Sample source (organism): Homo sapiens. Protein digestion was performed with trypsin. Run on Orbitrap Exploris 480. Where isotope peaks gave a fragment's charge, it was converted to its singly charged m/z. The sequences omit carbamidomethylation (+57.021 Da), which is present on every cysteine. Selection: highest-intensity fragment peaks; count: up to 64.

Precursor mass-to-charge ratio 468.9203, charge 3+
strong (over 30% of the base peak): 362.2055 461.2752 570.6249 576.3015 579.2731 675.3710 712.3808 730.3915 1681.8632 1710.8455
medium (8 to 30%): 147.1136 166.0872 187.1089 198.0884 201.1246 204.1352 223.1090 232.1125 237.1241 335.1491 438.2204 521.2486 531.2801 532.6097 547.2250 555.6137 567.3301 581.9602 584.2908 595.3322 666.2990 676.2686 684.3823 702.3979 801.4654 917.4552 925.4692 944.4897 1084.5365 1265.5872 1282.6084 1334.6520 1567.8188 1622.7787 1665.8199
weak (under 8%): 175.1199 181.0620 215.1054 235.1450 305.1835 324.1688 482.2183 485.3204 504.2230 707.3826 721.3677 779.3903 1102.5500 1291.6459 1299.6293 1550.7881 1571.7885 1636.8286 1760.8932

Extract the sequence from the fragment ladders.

The 3+ precursor at m/z 468.9203 corresponds to a neutral mass of 1403.739 Da.

y ions, from the C-terminus, starting at water plus a proton (19.018):
y1 147.1136: +128.0958 = K
y2 204.1352: +57.0216 = G
y3 305.1835: +101.0483 = T
y4 362.2055: +57.0220 = G
y5 461.2752: +99.0697 = V
y6 576.3015: +115.0263 = D
y7 675.3710: +99.0695 = V
y9 925.4692: +250.0982 = maybe S + Y; order not shown
Intact peptide (MH+) less the final y ion: 479.28 = a gap, left open

Take a proton (1.007) as the start and read the b series from the N-terminus:
b(n) 567.3301: +566.3228 = a gap, left open
b(n) 730.3915: +163.0614 = Y
b(n) 944.4897: +214.0982 = maybe D + V; order not shown

Across the two ladders, b 567.3301 to the complement of y 925.4692: 87.05 = S

From these steps alone: {479.28}SYVDVGTGK.

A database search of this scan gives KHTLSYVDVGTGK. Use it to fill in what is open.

479.28: KHTL, 479.286 by calculation
Its calculated mass is 1403.741 Da, and the precursor gives 1403.739.

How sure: secure, 99%
Marked peaks: y1 (147.1136); y2 (204.1352); y3 (305.1835); y4 (362.2055); y5 (461.2752); y6 (576.3015); y7 (675.3710); y9 (925.4692); b5 (567.3301); b6 (730.3915); b8 (944.4897); y2-17 (187.1089); b6-18 (712.3808); a6 (702.3979)